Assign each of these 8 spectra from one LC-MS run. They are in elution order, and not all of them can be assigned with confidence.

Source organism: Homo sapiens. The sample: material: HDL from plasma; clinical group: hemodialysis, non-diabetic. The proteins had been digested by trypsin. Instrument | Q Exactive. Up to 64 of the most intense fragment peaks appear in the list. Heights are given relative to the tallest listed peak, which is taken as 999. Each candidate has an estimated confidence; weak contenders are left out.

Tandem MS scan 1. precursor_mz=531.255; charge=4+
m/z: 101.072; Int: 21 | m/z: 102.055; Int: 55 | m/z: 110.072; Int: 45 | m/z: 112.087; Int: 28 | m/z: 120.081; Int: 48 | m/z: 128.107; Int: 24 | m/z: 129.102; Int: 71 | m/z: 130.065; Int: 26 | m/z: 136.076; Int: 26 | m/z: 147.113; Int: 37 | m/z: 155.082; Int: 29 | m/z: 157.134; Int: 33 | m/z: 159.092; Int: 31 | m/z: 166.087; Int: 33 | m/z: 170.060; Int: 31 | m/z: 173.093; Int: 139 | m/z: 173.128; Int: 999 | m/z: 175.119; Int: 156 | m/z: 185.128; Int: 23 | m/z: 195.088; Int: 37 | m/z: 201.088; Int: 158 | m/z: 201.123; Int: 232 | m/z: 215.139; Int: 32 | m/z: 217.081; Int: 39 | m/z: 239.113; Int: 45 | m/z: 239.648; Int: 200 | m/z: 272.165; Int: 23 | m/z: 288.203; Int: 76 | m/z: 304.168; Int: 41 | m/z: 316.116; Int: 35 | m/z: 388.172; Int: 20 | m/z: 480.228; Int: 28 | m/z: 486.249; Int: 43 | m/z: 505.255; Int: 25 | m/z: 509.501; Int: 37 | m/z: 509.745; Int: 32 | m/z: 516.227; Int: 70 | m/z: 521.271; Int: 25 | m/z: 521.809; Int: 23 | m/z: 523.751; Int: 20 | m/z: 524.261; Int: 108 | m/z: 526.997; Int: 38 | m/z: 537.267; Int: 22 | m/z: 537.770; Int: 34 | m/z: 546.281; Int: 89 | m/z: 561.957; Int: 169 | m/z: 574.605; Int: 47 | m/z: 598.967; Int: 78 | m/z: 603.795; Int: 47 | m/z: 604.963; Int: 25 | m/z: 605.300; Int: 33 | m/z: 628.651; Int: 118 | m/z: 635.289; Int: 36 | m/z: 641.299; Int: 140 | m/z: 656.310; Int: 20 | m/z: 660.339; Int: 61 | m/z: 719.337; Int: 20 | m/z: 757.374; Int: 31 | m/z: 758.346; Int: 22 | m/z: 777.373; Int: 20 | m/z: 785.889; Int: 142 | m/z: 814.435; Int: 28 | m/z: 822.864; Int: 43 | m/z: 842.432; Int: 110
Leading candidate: SLAELGGHLDQQVEEFRR + a calcium ion in place of two protons (+37.947 Da) (site open)
Reliability: strong
Next best: none
Species: Homo sapiens
Matched peaks:
101.072	immonium Q
102.055	immonium E
110.072	immonium H
112.087	immonium R-NH3
120.081	immonium F
157.134	internal LA-CO
173.128	a2
175.119	y1
185.128	internal LA
195.088	internal GH
201.123	b2
239.648	y3^2+
304.168	y4^2+
486.249	y11^3+
505.255	y12^3+
516.227	b10^2+
524.261	y13^3+
526.997	precursor-NH3^4+
537.770	y8-NH3^2+
546.281	y8^2+
561.957	y14^3+
603.795	y9^2+
641.299	y16^3+
660.339	y10^2+
757.374	y12^2+
758.346	b14^2+
777.373	y13-NH3^2+
785.889	y13^2+
822.864	b15^2+
842.432	y14^2+

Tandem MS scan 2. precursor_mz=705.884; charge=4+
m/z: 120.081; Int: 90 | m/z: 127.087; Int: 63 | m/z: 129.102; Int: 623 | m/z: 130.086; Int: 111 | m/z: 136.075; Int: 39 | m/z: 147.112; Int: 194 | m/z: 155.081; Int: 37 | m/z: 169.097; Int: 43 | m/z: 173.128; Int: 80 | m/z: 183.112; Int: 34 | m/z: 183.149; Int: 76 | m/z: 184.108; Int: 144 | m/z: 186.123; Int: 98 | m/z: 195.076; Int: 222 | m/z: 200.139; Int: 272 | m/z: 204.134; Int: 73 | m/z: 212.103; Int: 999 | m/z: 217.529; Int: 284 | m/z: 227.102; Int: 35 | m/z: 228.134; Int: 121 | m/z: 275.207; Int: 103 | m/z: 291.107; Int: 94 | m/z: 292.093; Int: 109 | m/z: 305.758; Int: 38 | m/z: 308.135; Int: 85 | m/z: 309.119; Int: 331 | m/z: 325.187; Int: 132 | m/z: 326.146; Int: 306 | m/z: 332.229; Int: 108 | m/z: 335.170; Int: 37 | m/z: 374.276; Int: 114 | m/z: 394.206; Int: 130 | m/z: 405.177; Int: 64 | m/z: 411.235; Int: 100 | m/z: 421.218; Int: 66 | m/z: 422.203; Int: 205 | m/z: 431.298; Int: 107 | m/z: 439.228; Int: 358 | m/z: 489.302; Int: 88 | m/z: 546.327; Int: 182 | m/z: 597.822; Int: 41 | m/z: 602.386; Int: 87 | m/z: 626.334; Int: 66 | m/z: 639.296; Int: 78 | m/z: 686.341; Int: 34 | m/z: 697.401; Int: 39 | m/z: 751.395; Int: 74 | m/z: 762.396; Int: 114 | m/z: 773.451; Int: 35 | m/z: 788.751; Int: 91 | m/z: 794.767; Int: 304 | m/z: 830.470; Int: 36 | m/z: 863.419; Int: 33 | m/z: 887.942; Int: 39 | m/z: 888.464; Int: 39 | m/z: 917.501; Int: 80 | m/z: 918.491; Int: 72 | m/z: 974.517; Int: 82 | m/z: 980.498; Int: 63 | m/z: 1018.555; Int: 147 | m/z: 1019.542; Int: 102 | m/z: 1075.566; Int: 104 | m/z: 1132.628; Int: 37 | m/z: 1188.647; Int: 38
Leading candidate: NPNLPPETVDSLK(cam)NILTSNNIDVKK
Reliability: very weak
Next best: NPNLPPETVD(cam)SLKNILTSNNIDVKK [very weak]; NPNLPPE(cam)TVDSLKNILTSNNIDVKK [very weak]
The doubt is over which residue is modified.
Matched peaks under the best match:
129.102	y1-H2O
130.086	y1-NH3
147.112	y1
184.108	a2
195.076	b2-NH3
200.139	internal NL-CO
212.103	b2
227.102	internal PE
228.134	internal NL
275.207	y2
308.135	b3-H2O
309.119	b3-NH3
325.187	internal PNL
326.146	b3
374.276	y3
411.235	a4
421.218	b4-H2O
422.203	b4-NH3
439.228	b4
489.302	y4
602.386	y5
639.296	internal PPETVD
794.767	y21^3+
830.470	y7
863.419	b8
917.501	y8
1018.555	y9

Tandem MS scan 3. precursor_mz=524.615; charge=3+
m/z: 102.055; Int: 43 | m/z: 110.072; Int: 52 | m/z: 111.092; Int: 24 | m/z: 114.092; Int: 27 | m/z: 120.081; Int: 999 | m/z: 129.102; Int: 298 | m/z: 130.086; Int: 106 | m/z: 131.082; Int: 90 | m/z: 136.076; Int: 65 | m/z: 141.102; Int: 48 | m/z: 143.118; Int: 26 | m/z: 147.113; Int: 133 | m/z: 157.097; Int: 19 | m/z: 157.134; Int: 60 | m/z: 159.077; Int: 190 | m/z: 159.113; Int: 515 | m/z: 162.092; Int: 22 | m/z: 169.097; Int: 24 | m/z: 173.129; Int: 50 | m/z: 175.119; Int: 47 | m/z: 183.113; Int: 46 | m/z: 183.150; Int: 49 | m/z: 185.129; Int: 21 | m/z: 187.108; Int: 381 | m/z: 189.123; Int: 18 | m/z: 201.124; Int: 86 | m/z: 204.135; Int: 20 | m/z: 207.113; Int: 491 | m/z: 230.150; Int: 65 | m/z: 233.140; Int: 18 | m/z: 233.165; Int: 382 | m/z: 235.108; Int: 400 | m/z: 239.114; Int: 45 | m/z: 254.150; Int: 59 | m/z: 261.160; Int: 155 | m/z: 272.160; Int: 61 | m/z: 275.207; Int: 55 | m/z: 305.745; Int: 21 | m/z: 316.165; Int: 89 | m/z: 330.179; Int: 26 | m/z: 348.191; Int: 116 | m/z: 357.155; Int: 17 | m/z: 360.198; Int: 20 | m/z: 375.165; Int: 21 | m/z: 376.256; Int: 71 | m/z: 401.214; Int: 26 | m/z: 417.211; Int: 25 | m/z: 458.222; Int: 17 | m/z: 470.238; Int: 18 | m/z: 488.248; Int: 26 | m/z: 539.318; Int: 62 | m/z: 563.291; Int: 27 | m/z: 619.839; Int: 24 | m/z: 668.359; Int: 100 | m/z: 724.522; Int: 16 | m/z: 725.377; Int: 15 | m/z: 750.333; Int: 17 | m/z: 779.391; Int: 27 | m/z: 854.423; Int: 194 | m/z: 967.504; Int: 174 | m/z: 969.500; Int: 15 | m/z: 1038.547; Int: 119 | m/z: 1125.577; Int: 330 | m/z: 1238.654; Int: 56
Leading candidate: VSFLSALE(cam)EYTKK
Reliability: weak
Next best: VSFLSALEE(cam)YTKK [very weak]
The doubt is over which residue is modified.
Matched peaks under the best match:
102.055	immonium E
120.081	immonium F
129.102	y1-H2O
130.086	y1-NH3
131.082	internal SA-CO
136.076	immonium Y
147.113	y1
157.134	internal AL-CO
159.077	internal SA
159.113	a2
169.097	b2-H2O
173.129	internal LS-CO
183.113	internal LS-H2O
185.129	internal AL
187.108	b2
201.124	internal LS
207.113	internal SF-CO
230.150	internal TK
235.108	internal SF
254.150	internal LSA-H2O
261.160	y4-H2O^2+
272.160	internal LSA
275.207	y2
316.165	b3-H2O
330.179	internal SFL-H2O
348.191	internal SFL
376.256	y3
458.222	internal SALE(cam)
539.318	y4
563.291	y9^2+
619.839	y10^2+
668.359	y5
854.423	y6
967.504	y7
1038.547	y8
1125.577	y9
1238.654	y10

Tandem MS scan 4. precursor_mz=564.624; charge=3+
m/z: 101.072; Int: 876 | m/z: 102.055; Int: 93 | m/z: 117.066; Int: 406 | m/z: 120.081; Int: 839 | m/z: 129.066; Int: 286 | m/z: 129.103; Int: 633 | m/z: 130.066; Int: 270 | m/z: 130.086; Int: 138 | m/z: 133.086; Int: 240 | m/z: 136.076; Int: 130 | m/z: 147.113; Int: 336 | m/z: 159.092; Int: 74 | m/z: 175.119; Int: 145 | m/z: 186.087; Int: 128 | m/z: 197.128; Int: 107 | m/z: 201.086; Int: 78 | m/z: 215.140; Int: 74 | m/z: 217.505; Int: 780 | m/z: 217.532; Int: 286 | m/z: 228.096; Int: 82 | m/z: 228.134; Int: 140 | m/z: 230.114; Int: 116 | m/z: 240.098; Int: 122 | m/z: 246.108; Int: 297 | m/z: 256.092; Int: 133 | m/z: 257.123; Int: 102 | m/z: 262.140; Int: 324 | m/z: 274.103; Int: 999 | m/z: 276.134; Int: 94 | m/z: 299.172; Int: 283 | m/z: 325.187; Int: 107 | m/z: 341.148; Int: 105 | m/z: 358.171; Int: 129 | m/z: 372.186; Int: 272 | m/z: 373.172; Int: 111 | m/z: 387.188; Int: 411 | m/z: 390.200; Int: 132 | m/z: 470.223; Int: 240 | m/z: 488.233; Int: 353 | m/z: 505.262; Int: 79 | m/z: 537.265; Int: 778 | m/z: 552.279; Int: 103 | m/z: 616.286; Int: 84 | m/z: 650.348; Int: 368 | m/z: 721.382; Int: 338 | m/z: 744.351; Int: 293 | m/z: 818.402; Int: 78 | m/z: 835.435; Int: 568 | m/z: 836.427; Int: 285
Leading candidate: (cam)-SELTQQLNALFQDK
Reliability: moderate
Next best: none
Matched peaks:
101.072	immonium Q
102.055	immonium E
117.066	a1
120.081	immonium F
129.103	y1-H2O
130.086	y1-NH3
147.113	y1
186.087	internal NA
197.128	internal LT-H2O
215.140	internal LT
228.134	internal LN
230.114	internal TQ
246.108	a2
256.092	b2-H2O
257.123	internal QQ
262.140	y2
274.103	b2
276.134	internal FQ
299.172	internal LNA
358.171	internal TQQ
372.186	y3-H2O
373.172	y3-NH3
387.188	b3
390.200	y3
470.223	b4-H2O
488.233	b4
537.265	y4
616.286	b5
650.348	y5
721.382	y6
744.351	b6
818.402	y7-NH3
835.435	y7

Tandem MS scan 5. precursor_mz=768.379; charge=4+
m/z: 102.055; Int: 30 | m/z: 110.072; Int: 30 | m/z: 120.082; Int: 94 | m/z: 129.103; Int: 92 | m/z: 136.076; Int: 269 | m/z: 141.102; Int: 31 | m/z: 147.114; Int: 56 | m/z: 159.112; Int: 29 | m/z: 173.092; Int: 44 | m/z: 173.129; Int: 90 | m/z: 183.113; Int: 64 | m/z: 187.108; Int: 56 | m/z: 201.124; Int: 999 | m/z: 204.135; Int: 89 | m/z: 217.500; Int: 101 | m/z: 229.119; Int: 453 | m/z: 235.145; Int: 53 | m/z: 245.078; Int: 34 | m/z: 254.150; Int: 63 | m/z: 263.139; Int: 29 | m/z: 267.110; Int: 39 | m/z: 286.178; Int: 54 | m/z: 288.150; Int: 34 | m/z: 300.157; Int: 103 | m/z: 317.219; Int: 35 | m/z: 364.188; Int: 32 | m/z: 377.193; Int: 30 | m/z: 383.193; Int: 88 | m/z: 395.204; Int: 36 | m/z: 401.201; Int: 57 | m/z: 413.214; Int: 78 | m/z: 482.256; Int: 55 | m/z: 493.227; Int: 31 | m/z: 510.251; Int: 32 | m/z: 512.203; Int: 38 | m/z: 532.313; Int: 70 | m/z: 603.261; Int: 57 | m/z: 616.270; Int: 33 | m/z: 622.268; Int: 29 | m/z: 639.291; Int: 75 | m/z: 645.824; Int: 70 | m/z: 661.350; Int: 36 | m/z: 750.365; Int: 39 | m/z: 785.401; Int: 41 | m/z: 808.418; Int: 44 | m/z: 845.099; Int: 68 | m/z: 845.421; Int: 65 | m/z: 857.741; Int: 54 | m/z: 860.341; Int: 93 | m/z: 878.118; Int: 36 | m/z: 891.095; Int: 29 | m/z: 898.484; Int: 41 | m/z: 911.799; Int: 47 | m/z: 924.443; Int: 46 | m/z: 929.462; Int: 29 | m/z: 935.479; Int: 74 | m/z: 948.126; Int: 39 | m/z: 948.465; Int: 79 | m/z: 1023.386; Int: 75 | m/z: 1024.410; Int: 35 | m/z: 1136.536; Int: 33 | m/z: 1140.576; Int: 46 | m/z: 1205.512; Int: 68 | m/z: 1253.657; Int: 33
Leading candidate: DLATVYVDVLKDSGRDYVSQFEGSALGK with a potassium ion in place of a proton (+37.956 Da) (unlocalised)
Reliability: weak
Next best: none
Matched peaks:
102.055	immonium E
120.082	immonium F
129.103	y1-H2O
136.076	immonium Y
147.114	y1
159.112	y3^2+
173.092	internal AT
187.108	y2-NH3
201.124	a2
204.135	y2
229.119	b2
235.145	internal VY-CO
263.139	internal VY
286.178	internal LAT
300.157	b3
317.219	y3
364.188	internal TVY
383.193	b4-H2O
401.201	b4
482.256	b5-H2O
532.313	y6
661.350	y7
808.418	y8
857.741	y23^3+
924.443	y25^3+
948.126	y26^3+
948.465	y26^3+ isotope

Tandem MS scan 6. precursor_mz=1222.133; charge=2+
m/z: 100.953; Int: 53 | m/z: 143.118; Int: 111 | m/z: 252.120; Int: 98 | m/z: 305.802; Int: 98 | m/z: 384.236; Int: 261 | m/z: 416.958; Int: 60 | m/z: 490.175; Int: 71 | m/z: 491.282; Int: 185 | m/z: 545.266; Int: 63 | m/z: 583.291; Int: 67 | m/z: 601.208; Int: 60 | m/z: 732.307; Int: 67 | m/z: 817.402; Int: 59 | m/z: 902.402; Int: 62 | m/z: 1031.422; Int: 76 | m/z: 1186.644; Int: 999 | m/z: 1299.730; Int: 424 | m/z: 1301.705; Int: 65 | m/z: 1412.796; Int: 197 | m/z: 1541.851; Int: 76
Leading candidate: GIETGSEDLEILPN(-nh3)GLAFISSGLK
Reliability: very weak
Next best: none
Matched peaks:
143.118	a2
491.282	y5
583.291	internal PN(-nh3)GLAF
902.402	b9
1186.644	y12
1299.730	y13
1412.796	y14
1541.851	y15

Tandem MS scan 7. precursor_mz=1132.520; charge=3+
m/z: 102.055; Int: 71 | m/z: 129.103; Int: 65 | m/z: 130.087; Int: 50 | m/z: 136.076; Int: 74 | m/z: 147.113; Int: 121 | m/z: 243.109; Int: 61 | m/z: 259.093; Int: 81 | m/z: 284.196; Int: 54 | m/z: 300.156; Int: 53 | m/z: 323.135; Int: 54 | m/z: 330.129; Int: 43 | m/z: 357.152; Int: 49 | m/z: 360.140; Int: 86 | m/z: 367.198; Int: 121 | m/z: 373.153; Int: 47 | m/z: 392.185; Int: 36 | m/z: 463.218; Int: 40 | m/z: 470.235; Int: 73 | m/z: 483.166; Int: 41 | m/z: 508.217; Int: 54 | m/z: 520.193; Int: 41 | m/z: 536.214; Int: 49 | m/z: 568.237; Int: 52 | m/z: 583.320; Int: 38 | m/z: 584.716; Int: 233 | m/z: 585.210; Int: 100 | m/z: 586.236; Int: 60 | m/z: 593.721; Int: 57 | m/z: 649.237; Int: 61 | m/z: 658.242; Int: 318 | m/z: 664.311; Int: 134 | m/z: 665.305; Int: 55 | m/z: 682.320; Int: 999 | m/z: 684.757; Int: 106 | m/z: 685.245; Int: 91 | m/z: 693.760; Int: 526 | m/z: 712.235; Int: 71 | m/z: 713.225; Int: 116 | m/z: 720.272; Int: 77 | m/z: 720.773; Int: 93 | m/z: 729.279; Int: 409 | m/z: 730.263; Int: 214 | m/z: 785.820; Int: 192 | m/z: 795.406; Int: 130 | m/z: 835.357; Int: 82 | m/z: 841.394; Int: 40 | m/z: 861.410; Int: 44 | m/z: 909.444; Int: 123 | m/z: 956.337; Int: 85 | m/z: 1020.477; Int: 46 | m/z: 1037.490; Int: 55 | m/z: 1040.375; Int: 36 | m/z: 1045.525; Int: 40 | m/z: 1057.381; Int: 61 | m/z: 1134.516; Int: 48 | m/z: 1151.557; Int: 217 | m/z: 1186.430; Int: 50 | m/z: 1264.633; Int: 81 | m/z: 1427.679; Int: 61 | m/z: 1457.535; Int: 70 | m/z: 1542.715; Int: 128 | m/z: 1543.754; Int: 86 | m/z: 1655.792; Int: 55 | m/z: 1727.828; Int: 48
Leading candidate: QPNC(cam)DDPETEEAALVAIDYINQNLPW(diox)GYK
Reliability: strong
Next best: none
Elemental formula: C148H219N37O53S | Theoretical neutral mass: 3394.5300 Da | Cleavages seen: 15 of 28 | Species: Homo sapiens | Order not shown by the fragments: Q1-E8, E11-A13, L14-A16, P25-W26, G27-Y28
Matched peaks:
102.055	immonium E
129.103	y1-H2O
130.087	y1-NH3
136.076	immonium Y
147.113	y1
243.109	internal NQ
259.093	internal EE
284.196	internal ALV
300.156	internal AID
323.135	b3-NH3
330.129	internal EEA
357.152	internal NQN
360.140	internal ETE
367.198	y3
373.153	internal PW(diox)G
463.218	internal AIDY
470.235	internal INQN
483.166	b4-NH3
536.214	internal PW(diox)GY
568.237	y4-NH3
586.236	internal PETEE
665.305	y5-NH3
682.320	y5
712.235	b6-H2O
713.225	b6-NH3
795.406	y6
909.444	y7
956.337	b8
1020.477	y8-NH3
1037.490	y8
1040.375	b9-NH3
1057.381	b9
1134.516	y9-NH3
1151.557	y9
1186.430	b10
1264.633	y10
1427.679	y11
1457.535	b13
1542.715	y12
1655.792	y13

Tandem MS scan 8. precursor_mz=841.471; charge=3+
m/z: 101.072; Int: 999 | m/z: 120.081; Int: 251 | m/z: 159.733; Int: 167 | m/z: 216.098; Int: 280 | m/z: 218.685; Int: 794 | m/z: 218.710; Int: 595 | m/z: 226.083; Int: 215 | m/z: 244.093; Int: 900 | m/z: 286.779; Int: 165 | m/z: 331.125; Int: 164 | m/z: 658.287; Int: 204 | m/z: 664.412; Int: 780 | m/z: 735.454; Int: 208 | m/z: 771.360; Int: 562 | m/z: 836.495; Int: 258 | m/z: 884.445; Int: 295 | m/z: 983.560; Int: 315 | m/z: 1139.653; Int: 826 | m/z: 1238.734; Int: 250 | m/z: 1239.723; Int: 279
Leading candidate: (cam)-ADSQAQLLLSTVVGVFTAPGLHLK
Reliability: weak
Next best: none
Matched peaks:
101.072	a1
120.081	immonium F
216.098	a2
226.083	b2-H2O
244.093	b2
331.125	b3
658.287	b6
664.412	y6
735.454	y7
771.360	b7
836.495	y8
884.445	b8
983.560	y9
1139.653	y11
1238.734	y12